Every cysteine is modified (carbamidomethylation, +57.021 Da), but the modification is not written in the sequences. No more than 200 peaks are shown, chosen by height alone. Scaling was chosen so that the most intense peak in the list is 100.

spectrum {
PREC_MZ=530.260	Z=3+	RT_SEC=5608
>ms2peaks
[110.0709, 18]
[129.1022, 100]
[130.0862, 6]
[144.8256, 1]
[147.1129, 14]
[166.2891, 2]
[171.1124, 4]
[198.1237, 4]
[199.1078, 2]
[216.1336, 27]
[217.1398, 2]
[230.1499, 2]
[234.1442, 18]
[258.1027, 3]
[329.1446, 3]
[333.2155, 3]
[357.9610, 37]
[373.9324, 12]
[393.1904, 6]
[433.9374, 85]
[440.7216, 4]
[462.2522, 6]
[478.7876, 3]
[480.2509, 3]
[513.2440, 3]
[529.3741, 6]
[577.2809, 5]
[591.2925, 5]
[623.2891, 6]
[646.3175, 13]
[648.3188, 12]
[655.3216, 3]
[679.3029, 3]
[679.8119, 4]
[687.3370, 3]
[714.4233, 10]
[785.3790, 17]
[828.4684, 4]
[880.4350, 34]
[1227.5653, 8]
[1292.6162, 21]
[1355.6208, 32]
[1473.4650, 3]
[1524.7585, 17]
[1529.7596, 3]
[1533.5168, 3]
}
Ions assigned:
147.1129 → y1
234.1442 → y2
333.2155 → y3
462.2522 → y4
577.2809 → y5
648.3188 → y6
785.3790 → y7
393.1904 → y7++
623.2891 → y11++
216.1336 → b2
1355.6208 → b12
129.1022 → y1-H2O
130.0862 → y1-NH3
1227.5653 → y11-H2O
591.2925 → y11-CH4SO++
198.1237 → b2-H2O
199.1078 → b2-NH3
329.1446 → QEA internal
110.0709 → immonium H
Leading candidate: SKQEALM[+15.9949]HADEVSK
How sure: secure, 99%
Modifications: oxidation on M7 | Calculated mass: 1587.7563 Da | Matched intensity: 50% | Residues the ladder does not order: S1-K2, E4-M7

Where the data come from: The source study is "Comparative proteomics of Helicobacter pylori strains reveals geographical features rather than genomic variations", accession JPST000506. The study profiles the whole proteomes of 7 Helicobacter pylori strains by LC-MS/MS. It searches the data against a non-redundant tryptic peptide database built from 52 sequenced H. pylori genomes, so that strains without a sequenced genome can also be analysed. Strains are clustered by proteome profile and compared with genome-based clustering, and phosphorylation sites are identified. Conditions of this sample: organism: Helicobacter pylori. Protease for the digest: trypsin.